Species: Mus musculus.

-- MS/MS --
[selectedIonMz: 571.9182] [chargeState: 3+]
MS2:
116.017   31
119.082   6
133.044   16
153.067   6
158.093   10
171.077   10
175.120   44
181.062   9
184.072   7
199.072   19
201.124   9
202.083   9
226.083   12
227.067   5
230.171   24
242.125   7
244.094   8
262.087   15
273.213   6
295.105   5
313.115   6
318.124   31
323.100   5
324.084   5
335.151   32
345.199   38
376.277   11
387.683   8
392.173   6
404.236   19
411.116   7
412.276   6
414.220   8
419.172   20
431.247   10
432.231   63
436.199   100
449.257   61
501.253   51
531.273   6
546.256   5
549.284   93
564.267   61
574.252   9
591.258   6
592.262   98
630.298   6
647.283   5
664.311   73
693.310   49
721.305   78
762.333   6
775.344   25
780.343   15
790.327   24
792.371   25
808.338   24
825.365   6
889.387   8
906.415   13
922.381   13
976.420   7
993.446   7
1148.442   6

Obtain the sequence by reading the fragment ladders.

With m/z 571.9182 and charge 3+, the precursor has a neutral mass of 1712.733 Da.

Beginning at water plus a proton (19.018), read the y ions from the C-terminus:
y1 175.120: +156.102 = R
y2 335.151: +160.031 = C(+57.02)
y3 436.199: +101.048 = T
y4 549.284: +113.085 = L/I
y5 664.311: +115.027 = perhaps D
y6 792.371: +128.060 = Q
y7 906.415: +114.044 = N
y8 993.446: +87.031 = S
Going from the last y ion to the whole peptide (MH+): 720.29 = unidentified residues

Stepping through the b ions from the N-terminus, beginning from a proton (1.007):
b1 345.199: +344.192 = D with the terminal +229.16
b2 432.231: +87.032 = S
b3 592.262: +160.031 = C(+57.02)
b4 721.305: +129.043 = E
b5 808.338: +87.033 = S
b6 922.381: +114.043 = N

Reading, N- to C-terminus: [+229.1629]-DSC[+57.0215]ESNQ(115.027 Da)LTC[+57.0215]R (unresolved stretches are given as masses). Read L as L or I.

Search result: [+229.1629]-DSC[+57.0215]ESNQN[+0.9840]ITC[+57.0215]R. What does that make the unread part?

115.027 Da is N[+0.9840], whose residues add up to 115.027.
Peptide mass: 1712.730 Da (calculated).

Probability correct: 99%
Assigned peaks: 133.044 C(cam) immonium | 158.093 y_1-NH3 | 175.120 y_1 | 184.072 internal SN-H2O | 202.083 internal SN | 230.171 cleaved tag | 244.094 internal QN[+0.9840] | 262.087 internal TC[+57.0215] | 318.124 y_2-NH3 | 335.151 y_2 | 345.199 b_1 | 387.683 y_6-H2O²⁺ | 404.236 a_2 | 414.220 b_2-H2O | 419.172 y_3-NH3 | 432.231 b_2 | 436.199 y_3 | 531.273 y_4-H2O | 549.284 y_4 | 564.267 a_3 | 574.252 b_3-H2O | 592.262 b_3 | 647.283 y_5-NH3 | 664.311 y_5 | 693.310 a_4 | 721.305 b_4 | 775.344 y_6-NH3 | 780.343 a_5 | 790.327 b_5-H2O | 792.371 y_6 | 808.338 b_5 | 889.387 y_7-NH3 | 906.415 y_7 | 922.381 b_6 | 976.420 y_8-NH3 | 993.446 y_8 | 1148.442 b_8-NH3